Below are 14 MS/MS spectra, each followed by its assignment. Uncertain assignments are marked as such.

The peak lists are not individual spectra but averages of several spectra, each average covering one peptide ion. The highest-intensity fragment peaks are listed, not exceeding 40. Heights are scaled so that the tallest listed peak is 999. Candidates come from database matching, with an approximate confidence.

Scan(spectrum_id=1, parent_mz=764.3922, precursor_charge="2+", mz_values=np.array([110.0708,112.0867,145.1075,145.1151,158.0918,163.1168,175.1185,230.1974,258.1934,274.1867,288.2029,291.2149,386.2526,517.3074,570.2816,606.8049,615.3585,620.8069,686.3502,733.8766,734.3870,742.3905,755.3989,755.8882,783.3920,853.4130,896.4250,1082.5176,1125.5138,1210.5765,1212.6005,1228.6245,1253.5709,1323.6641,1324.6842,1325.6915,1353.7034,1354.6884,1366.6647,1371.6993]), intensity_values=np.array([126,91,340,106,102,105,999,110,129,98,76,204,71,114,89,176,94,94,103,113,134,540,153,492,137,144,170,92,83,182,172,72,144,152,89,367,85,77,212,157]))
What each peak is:
  175.1185 y1
  288.2029 y2
  853.4130 y7
  1212.6005 y9
  606.8049 y9^2+
  570.2816 b8^2+
  620.8069 b9^2+
  1353.7034 b10
  158.0918 y1-NH3
  1325.6915 a10
  755.3989 prec-H2O^2+
  755.8882 prec-NH3^2+
  112.0867 imm. R-NH3
  145.1075 cleaved tag
  1354.6884 b10 M+1
Likeliest peptide: [iTRAQ4plex]-GNK[iTRAQ4plex]SAPS[Phospho]ETLR
Probability: 70%
Other possibilities: [iTRAQ4plex]-GNK[iTRAQ4plex]S[Phospho]APSETLR, 15%; [iTRAQ4plex]-GNK[iTRAQ4plex]SAPSET[Phospho]LR, 10%
The fragments leave the site open.

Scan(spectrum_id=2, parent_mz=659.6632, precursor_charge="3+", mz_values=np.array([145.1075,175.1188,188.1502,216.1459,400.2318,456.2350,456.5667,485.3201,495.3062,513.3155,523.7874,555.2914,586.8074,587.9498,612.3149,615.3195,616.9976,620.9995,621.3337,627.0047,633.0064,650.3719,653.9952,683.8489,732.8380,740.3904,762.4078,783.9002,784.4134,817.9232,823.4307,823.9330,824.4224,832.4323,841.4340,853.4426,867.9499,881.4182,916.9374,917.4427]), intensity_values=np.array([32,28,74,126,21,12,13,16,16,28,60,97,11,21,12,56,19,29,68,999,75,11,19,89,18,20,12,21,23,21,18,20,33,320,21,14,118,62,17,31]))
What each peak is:
  175.1188 y1
  732.8380 y12^2+
  881.4182 y15^2+
  587.9498 y15^3+
  216.1459 b1
  400.2318 b3
  513.3155 b4
  683.8489 y12-H3PO4^2+
  740.3904 y13-H3PO4^2+
  783.9002 y14-H3PO4^2+
  832.4323 y15-H3PO4^2+
  495.3062 b4-H2O
  188.1502 a1
  485.3201 a4
  627.0047 prec-H3PO4^3+
  145.1075 cleaved tag
  784.4134 y14-H3PO4^2+ M+1
Likeliest peptide: [iTRAQ4plex]-APSLAAFLS[Phospho]NPQAFYR
Probability: 80%
Other possibilities: [iTRAQ4plex]-APSLAAFLSNPQAFY[Phospho]R, 5%
The fragments leave the site open.

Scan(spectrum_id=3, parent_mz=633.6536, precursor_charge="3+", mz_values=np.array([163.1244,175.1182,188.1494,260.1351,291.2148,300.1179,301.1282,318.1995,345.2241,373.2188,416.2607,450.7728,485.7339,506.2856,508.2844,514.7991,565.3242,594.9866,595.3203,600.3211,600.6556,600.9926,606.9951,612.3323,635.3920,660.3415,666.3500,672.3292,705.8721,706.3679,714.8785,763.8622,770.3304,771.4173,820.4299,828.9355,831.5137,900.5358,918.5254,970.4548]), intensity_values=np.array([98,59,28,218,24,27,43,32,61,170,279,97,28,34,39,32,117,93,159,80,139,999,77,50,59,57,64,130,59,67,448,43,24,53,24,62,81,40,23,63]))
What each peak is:
  175.1182 y1
  635.3920 y4
  318.1995 y4^2+
  831.5137 y6
  416.2607 y6^2+
  763.8622 y12^2+
  260.1351 b1
  373.2188 b2
  672.3292 b5
  900.5358 y7-H3PO4
  450.7728 y7-H3PO4^2+
  514.7991 y8-H3PO4^2+
  565.3242 y9-H3PO4^2+
  666.3500 y11-H3PO4^2+
  714.8785 y12-H3PO4^2+
  771.4173 y13-H3PO4^2+
  970.4548 b8-H3PO4
  345.2241 a2
  600.9926 prec-H3PO4^3+
  300.1179 internal-PSD
Likeliest peptide: [iTRAQ4plex]-DIPSDTQS[Phospho]PVSTK[iTRAQ4plex]R
Probability: 99%
Other possibilities: n/a
Elemental formula: C71[13C]6H132N21[15N]2O30P | Matched intensity: 72%

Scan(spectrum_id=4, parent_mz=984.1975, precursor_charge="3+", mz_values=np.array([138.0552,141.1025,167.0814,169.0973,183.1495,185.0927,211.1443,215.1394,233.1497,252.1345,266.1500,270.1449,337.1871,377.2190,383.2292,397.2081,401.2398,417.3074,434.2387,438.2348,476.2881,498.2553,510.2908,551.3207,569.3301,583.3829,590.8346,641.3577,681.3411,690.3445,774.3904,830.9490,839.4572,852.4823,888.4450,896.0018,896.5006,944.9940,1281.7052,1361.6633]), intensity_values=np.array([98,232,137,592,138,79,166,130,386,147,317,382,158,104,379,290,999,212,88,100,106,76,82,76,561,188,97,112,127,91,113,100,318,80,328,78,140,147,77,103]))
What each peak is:
  233.1497 y2
  401.2398 y4
  569.3301 y6
  852.4823 y9
  417.3074 b1
  690.3445 b10^2+
  774.3904 b12^2+
  888.4450 b14^2+
  944.9940 b15^2+
  215.1394 y2-H2O
  383.2292 y4-H2O
  551.3207 y6-H2O
  583.3829 b3-H3PO4
  590.8346 b9-H3PO4^2+
  1281.7052 b10-H3PO4
  1361.6633 b10-H2O
  641.3577 b10-H3PO4^2+
  839.4572 b14-H3PO4^2+
  896.0018 b15-H3PO4^2+
  141.1025 internal-PA-CO
  167.0814 internal-PS-H2O
  169.0973 internal-PA
  183.1495 internal-LP-CO
  185.0927 internal-PS
  211.1443 internal-LP
  252.1345 internal-TPA-H2O
  266.1500 internal-PAP
  270.1449 internal-TPA
  337.1871 internal-PAPA
  397.2081 internal-PALD
  438.2348 internal-PAPAT
  510.2908 internal-PALDL
  896.5006 b15-H3PO4^2+ M+1
Likeliest peptide: [iTRAQ4plex]-K[iTRAQ4plex]PS[Phospho]PTQAAETPALDLPLPSVPAPATL
Probability: 85%
Other possibilities: n/a
Elemental formula: C125[13C]6H217N30[15N]2O42P | Matched intensity: 91%

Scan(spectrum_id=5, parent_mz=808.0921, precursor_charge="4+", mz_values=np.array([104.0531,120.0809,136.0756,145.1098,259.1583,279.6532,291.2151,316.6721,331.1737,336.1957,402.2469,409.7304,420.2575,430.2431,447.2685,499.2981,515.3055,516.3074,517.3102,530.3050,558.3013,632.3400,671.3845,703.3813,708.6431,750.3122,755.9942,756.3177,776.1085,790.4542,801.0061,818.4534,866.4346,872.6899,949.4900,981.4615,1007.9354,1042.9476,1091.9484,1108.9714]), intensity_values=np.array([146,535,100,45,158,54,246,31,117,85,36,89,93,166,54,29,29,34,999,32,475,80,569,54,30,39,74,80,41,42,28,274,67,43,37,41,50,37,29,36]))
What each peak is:
  291.2151 y1
  420.2575 y2
  517.3102 y3
  259.1583 y3^2+
  632.3400 y4
  316.6721 y4^2+
  703.3813 y5
  866.4346 y6
  981.4615 y7
  331.1737 b2
  430.2431 b3
  558.3013 b4
  671.3845 b5
  818.4534 b6
  949.4900 b7
  499.2981 y3-H2O
  1091.9484 y18-H3PO4^2+
  402.2469 a3
  530.3050 a4
  790.4542 a6
  104.0531 imm. M
  120.0809 imm. F
  136.0756 imm. Y
  145.1098 cleaved tag
Likeliest peptide: [iTRAQ4plex]-ADVQLFMADDAYS[Phospho]HHS[Phospho]GVDYADPEK[iTRAQ4plex]
Probability: 75%
Other possibilities: [iTRAQ4plex]-ADVQLFMADDAY[Phospho]SHHS[Phospho]GVDYADPEK[iTRAQ4plex], 15%; [iTRAQ4plex]-ADVQLFMADDAY[Phospho]S[Phospho]HHSGVDYADPEK[iTRAQ4plex], 10%
The fragments leave the site open.

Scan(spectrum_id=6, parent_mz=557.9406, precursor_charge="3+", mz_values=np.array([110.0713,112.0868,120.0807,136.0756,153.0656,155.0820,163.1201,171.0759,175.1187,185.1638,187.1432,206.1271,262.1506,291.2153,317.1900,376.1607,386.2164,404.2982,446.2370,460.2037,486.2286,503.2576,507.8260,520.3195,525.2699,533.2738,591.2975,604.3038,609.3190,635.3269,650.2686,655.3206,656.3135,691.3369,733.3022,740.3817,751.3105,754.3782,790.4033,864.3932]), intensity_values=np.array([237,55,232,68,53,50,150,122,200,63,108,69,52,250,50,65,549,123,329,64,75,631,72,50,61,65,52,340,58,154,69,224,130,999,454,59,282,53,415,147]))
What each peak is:
  175.1187 y1
  262.1506 y2
  446.2370 y4
  503.2576 y5
  604.3038 y6
  691.3369 y7
  790.4033 y8
  317.1900 b2
  486.2286 y5-NH3
  386.2164 b3-H3PO4
  650.2686 b5-H2O
  751.3105 b6-H2O
  864.3932 b7-H2O
  155.0820 internal-GP
  112.0868 imm. R-NH3
Likeliest peptide: [iTRAQ4plex]-ATS[Phospho]PSTLVSTGPSSR
Probability: 95%
Other possibilities: n/a
Elemental formula: C63[13C]3H115N19[15N]O28P | Matched intensity: 58%

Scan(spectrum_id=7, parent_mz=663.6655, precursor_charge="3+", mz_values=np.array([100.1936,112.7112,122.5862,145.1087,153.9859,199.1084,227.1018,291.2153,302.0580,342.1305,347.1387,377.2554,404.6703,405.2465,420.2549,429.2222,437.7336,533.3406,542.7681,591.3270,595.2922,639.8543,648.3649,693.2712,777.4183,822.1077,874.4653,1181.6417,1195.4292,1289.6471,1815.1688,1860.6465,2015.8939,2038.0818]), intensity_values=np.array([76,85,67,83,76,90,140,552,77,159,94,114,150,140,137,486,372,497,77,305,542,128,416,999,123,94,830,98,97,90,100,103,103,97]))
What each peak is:
  291.2153 y1
  420.2549 y2
  533.3406 y3
  648.3649 y4
  777.4183 y5
  874.4653 y6
  437.7336 y6^2+
  1181.6417 y9
  591.3270 y9^2+
  639.8543 y10^2+
  429.2222 b3-H3PO4
  693.2712 b5-H2O
  199.1084 internal-PE-CO
  227.1018 internal-PE
  342.1305 internal-PED
  405.2465 internal-PPPL
  145.1087 cleaved tag
Likeliest peptide: [iTRAQ4plex]-SQS[Phospho]PSPPPLPEDLEK[iTRAQ4plex]
Probability: 90%
Other possibilities: [iTRAQ4plex]-S[Phospho]QSPSPPPLPEDLEK[iTRAQ4plex], 5%
The fragments leave the site open.
Elemental formula: C79[13C]6H138N19[15N]2O31P | Matched intensity: 73%

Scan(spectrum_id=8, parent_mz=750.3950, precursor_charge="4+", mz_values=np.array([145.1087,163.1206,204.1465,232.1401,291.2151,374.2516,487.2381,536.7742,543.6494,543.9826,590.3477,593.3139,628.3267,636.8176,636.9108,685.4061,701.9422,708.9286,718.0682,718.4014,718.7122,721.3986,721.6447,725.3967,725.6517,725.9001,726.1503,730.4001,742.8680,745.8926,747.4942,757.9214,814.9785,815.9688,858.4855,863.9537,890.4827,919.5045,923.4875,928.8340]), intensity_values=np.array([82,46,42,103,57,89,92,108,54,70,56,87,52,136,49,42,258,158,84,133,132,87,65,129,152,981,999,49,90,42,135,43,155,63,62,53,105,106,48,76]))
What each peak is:
  291.2151 y1
  747.4942 y4
  374.2516 y4^2+
  757.9214 y10^2+
  863.9537 y12^2+
  232.1401 b1
  487.2381 b7^2+
  536.7742 b8^2+
  593.3139 b9^2+
  636.8176 b10^2+
  742.8680 b12^2+
  636.9108 y8-H3PO4^2+
  708.9286 y10-H3PO4^2+
  814.9785 y12-H3PO4^2+
  858.4855 y13-H3PO4^2+
  628.3267 b10-NH3^2+
  204.1465 a1
  725.9001 prec-H3PO4^4+
  745.8926 prec-H2O^4+
  145.1087 cleaved tag
  726.1503 prec-H3PO4^4+ M+1
Likeliest peptide: [iTRAQ4plex]-SPERTEEVLSPDGSPSK[iTRAQ4plex]S[Phospho]PSK[iTRAQ4plex]K[iTRAQ4plex]
Probability: 65%
Other possibilities: [iTRAQ4plex]-SPERTEEVLSPDGSPS[Phospho]K[iTRAQ4plex]SPSK[iTRAQ4plex]K[iTRAQ4plex], 10%; [iTRAQ4plex]-SPERTEEVLSPDGS[Phospho]PSK[iTRAQ4plex]SPSK[iTRAQ4plex]K[iTRAQ4plex], 10%
The fragments leave the site open.

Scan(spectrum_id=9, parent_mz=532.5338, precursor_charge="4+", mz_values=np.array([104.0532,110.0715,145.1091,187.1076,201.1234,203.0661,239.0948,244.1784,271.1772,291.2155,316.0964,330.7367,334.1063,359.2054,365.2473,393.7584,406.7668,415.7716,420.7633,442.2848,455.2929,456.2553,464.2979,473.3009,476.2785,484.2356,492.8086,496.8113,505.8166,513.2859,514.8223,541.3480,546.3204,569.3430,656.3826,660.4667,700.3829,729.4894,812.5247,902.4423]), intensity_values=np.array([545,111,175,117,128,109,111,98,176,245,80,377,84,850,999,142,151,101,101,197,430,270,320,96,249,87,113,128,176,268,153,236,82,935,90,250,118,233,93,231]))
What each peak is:
  291.2155 y1
  660.4667 y3
  330.7367 y3^2+
  513.2859 y6^2+
  244.1784 b1
  359.2054 b2
  456.2553 b3
  569.3430 b4
  700.3829 b5
  902.4423 b7
  729.4894 y4-H3PO4
  365.2473 y4-H3PO4^2+
  415.7716 y5-H3PO4^2+
  464.2979 y6-H3PO4^2+
  514.8223 y7-H3PO4^2+
  541.3480 a4
  201.1234 internal-VT
  203.0661 internal-SD
  316.0964 internal-MSD-H2O
  334.1063 internal-MSD
  104.0532 imm. M
  145.1091 cleaved tag
Likeliest peptide: [iTRAQ4plex]-VDPIMSDVTPTS[Phospho]PK[iTRAQ4plex]K[iTRAQ4plex]
Probability: 99%
Other possibilities: n/a
Elemental formula: C82[13C]9H156N20[15N]3O30PS | Matched intensity: 72%

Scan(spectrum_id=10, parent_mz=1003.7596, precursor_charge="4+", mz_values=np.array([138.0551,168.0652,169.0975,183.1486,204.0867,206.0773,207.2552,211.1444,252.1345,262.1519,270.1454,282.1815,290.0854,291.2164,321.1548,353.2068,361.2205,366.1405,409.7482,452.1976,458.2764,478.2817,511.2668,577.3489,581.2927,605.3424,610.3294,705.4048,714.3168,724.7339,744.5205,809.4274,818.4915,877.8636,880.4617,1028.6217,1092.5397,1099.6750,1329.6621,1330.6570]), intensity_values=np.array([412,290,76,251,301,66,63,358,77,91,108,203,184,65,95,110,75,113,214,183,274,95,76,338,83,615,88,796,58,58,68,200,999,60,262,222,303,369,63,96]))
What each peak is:
  262.1519 y2
  361.2205 y3
  605.3424 y5
  809.4274 y7
  880.4617 y8
  1092.5397 y10
  714.3168 y13^2+
  478.2817 b3
  577.3489 b4
  705.4048 b5
  818.4915 b6
  1028.6217 b8
  1099.6750 b9
  581.2927 y11-H3PO4^2+
  1329.6621 y13-H3PO4
  169.0975 internal-AP
  183.1486 internal-LP-CO
  211.1444 internal-LP
  252.1345 internal-PAT-H2O
  270.1454 internal-PAT
  282.1815 internal-PLA
  511.2668 internal-PLWN
  610.3294 internal-PLWNV
  1330.6570 y13-H3PO4 M+1
Likeliest peptide: [iTRAQ4plex]-YLGVQLPLAPATSFPLWNVTGTNPAS[Phospho]PDAGFPFVSR
Probability: 90%
Other possibilities: n/a
Elemental formula: C182[13C]3H276N44[15N]O53P | Matched intensity: 70%

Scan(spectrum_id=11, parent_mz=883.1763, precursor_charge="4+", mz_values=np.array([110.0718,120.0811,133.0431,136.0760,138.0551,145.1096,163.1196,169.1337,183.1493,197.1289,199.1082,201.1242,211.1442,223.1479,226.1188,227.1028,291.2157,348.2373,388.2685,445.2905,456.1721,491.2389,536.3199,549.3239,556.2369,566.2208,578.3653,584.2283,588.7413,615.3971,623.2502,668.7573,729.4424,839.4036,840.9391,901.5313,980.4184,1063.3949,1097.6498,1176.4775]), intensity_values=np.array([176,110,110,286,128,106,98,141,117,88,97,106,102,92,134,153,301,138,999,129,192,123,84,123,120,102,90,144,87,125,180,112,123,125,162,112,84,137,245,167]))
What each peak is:
  291.2157 y1
  388.2685 y2
  615.3971 y5
  729.4424 y6
  901.5313 y8
  1097.6498 y10
  549.3239 y10^2+
  840.9391 y17^2+
  1063.3949 b7
  1176.4775 b8
  491.2389 b3-H3PO4
  169.1337 internal-PV-CO
  183.1493 internal-LP-CO
  197.1289 internal-PV
  199.1082 internal-PT
  201.1242 internal-IS
  211.1442 internal-LP
  226.1188 internal-GAP
  227.1028 internal-PE
  456.1721 internal-PEGGD
  133.0431 imm. C(cam)
  136.0760 imm. Y
  145.1096 cleaved tag
Likeliest peptide: [iTRAQ4plex]-NYS[Phospho]PTEM[Oxidation]IC[Carbamidomethyl]ISSLLPEGGDGAPVTANGGLPK[iTRAQ4plex]
Probability: 75%
Other possibilities: [iTRAQ4plex]-NY[Phospho]SPTEM[Oxidation]IC[Carbamidomethyl]ISSLLPEGGDGAPVTANGGLPK[iTRAQ4plex], 10%
The fragments leave the site open.

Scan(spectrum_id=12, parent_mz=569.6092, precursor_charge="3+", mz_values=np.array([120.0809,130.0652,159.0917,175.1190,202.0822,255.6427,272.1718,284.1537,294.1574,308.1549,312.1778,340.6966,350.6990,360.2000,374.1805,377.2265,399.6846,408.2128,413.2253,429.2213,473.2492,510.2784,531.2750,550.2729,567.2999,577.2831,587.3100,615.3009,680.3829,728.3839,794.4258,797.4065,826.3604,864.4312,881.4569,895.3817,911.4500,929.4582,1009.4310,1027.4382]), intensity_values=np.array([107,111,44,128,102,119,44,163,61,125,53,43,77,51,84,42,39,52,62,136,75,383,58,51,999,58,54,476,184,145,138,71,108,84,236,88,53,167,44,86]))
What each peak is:
  175.1190 y1
  312.1778 y2
  413.2253 y3
  510.2784 y4
  255.6427 y4^2+
  567.2999 y5
  284.1537 y5^2+
  680.3829 y6
  340.6966 y6^2+
  794.4258 y7
  881.4569 y8
  360.2000 b2
  826.3604 b5
  1027.4382 b7
  550.2729 y5-NH3
  864.4312 y8-NH3
  429.2213 b3-H3PO4
  615.3009 b4-H3PO4
  728.3839 b5-H3PO4
  895.3817 b6-H2O
  929.4582 b7-H3PO4
  1009.4310 b7-H2O
  202.0822 internal-SN
  159.0917 imm. W
Likeliest peptide: [iTRAQ4plex]-SQS[Phospho]WLSNIGPTHR
Probability: 90%
Other possibilities: [iTRAQ4plex]-S[Phospho]QSWLSNIGPTHR, 10%
The fragments leave the site open.
Elemental formula: C68[13C]3H112N22[15N]O24P | Matched intensity: 79%

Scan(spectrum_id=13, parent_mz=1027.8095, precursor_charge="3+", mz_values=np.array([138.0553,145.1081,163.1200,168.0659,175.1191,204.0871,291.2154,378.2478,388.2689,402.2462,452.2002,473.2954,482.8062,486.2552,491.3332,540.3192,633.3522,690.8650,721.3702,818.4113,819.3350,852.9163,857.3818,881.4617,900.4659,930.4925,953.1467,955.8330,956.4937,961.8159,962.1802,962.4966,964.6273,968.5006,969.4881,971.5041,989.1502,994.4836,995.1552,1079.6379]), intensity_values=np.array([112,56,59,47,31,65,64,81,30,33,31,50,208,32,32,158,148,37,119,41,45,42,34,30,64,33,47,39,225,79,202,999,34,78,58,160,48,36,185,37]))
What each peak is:
  291.2154 y1
  378.2478 y2
  491.3332 y3
  482.8062 y6^2+
  1079.6379 y7
  540.3192 y7^2+
  633.3522 y9^2+
  690.8650 y10^2+
  473.2954 b3
  900.4659 b7
  971.5041 b8
  486.2552 b8^2+
  818.4113 y13-H3PO4^2+
  995.1552 prec-H3PO4^3+
  145.1081 cleaved tag
Likeliest peptide: [iTRAQ4plex]-TARPNSEAPLS[Phospho]GS[Phospho]EDADDSNK[iTRAQ4plex]LSK[iTRAQ4plex]
Probability: 90%
Other possibilities: n/a
Elemental formula: C112[13C]9H203N34[15N]3O52P2 | Matched intensity: 35%

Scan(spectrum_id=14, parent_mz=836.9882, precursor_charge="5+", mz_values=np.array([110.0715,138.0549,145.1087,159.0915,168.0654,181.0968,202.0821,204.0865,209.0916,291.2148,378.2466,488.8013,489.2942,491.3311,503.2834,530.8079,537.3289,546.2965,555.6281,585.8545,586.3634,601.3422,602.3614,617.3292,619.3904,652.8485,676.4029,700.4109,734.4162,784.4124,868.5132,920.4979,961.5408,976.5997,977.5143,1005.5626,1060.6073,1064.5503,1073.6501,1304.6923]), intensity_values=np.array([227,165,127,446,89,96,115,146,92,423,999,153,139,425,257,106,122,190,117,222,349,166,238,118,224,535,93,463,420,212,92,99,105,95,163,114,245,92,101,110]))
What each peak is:
  291.2148 y1
  378.2466 y2
  491.3311 y3
  619.3904 y4
  734.4162 y5
  920.4979 y6
  977.5143 y7
  1064.5503 y8
  601.3422 b4
  700.4109 b5
  1005.5626 b8
  503.2834 b8^2+
  617.3292 b10^2+
  1304.6923 b11
  652.8485 b11^2+
  602.3614 y4-NH3
  784.4124 b14-H3PO4^2+
  202.0821 internal-SN
  110.0715 imm. H
  159.0915 imm. W
  145.1087 cleaved tag
Likeliest peptide: [iTRAQ4plex]-QQSLVPAHPMAPPS[Phospho]PSTTSSNNNSSSSSNSGWDQLSK[iTRAQ4plex]
Probability: 55%
Other possibilities: n/a

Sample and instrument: The analysed material came from Mus musculus. Acquired with HCD fragmentation.